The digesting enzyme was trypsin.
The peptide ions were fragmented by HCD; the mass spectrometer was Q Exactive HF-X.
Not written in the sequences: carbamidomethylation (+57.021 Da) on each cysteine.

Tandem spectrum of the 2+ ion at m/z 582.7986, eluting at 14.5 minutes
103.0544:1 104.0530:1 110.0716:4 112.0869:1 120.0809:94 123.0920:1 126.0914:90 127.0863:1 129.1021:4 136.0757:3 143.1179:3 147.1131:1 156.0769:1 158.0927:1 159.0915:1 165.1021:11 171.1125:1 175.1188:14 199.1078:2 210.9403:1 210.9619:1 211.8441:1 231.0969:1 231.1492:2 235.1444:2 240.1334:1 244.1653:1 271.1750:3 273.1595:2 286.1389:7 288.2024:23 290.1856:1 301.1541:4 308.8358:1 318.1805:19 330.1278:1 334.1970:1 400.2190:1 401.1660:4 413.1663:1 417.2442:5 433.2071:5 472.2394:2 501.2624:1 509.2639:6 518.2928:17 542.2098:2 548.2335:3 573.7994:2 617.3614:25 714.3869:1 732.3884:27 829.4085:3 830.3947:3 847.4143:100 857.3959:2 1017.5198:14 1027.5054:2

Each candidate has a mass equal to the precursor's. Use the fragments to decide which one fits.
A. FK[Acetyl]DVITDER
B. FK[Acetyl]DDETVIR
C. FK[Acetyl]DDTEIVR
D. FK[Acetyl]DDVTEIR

Answer: D, FK[Acetyl]DDVTEIR. b and y ions matched in the spectrum: 7 for A, 10 for B, 9 for C and 12 for D.

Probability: 99%
Explained peaks: y1 at 175.12, y2 at 288.20, y3 at 417.24, y4 at 518.29, y5 at 617.36, y6 at 732.39, y7 at 847.41, y8 at 1017.52, y8²⁺ at 509.26, b2 at 318.18, b3 at 433.21, b4 at 548.23, y1-NH3 at 158.09, y2-NH3 at 271.18, y3-NH3 at 400.22, y4-NH3 at 501.26, y7-H2O at 829.41, y7-NH3 at 830.39, b2-NH3 at 301.15, a2 at 290.19, int TE at 231.10, int K[Acetyl]D at 286.14, int DDV at 330.13, int K[Acetyl]DD at 401.17, imm. R-NH3 at 112.09, imm. F at 120.08, imm. K(ac)-NH3 at 126.09, imm. K(ac) at 143.12